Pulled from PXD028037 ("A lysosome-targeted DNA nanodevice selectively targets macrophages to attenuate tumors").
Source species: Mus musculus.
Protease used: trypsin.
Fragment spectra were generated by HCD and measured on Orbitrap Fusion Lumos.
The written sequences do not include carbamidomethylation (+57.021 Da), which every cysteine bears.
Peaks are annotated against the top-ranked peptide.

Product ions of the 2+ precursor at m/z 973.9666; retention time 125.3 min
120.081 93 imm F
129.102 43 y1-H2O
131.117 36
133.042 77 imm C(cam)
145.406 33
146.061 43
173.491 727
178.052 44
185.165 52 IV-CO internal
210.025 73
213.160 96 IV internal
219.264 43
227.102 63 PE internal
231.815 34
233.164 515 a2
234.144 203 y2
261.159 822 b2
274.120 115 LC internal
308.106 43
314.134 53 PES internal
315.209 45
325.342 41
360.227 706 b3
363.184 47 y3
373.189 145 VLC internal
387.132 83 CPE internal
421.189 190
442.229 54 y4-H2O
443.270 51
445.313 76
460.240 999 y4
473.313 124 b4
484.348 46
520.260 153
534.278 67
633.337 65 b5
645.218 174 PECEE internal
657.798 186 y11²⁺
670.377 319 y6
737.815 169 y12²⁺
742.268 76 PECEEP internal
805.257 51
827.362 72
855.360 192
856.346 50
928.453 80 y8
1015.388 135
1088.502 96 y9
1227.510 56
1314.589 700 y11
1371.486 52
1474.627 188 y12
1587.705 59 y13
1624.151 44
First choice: FIVLCPECEEPIPESK (very strong, 99%)
Molecular formula: C86H135N19O28S2
Calculated mass: 1945.9165 Da
Precursor mass error: +1.1 ppm
Bond coverage: 10 of 15
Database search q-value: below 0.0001
Measured neutral mass: 1945.919 Da